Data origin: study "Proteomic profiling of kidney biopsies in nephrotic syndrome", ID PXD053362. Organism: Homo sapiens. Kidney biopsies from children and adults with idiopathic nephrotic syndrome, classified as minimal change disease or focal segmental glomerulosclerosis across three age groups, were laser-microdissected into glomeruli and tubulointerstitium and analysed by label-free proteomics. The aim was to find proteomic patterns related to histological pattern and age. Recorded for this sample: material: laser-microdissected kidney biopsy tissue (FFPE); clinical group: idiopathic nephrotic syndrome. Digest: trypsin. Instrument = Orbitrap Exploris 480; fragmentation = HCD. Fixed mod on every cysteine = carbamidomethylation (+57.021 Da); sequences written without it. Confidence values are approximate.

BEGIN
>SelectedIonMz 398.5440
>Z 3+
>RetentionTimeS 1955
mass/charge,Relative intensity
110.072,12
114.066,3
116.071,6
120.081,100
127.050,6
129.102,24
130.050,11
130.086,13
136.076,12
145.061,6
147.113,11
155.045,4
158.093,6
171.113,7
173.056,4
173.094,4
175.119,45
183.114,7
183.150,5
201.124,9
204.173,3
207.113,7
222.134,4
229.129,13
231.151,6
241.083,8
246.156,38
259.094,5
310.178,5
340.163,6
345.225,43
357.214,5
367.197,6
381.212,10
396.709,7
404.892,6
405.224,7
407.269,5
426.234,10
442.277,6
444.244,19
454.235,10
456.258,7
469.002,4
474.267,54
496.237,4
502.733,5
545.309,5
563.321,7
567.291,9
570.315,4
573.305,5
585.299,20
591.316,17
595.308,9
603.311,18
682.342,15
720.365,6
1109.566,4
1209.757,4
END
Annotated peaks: 120.081 immonium F, 158.093 y1-17, 171.113 internal VA, 175.119 y1, 229.129 y2-17, 241.083 internal EE-18, 246.156 y2, 259.094 internal EE, 345.225 y3, 357.214 b3, 426.234 b4-18, 444.244 b4, 456.258 y4-18, 474.267 y4, 563.321 a5, 573.305 b5-18, 585.299 y5-18, 591.316 b5, 603.311 y5, 720.365 b6
Best match: KVESFEEVAR
ID confidence: 99%
Mods: none
Theoretical neutral mass: 1192.6088 Da
Backbone bonds with an ion: 7 of 9
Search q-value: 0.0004
Order taken from the database: K1-E3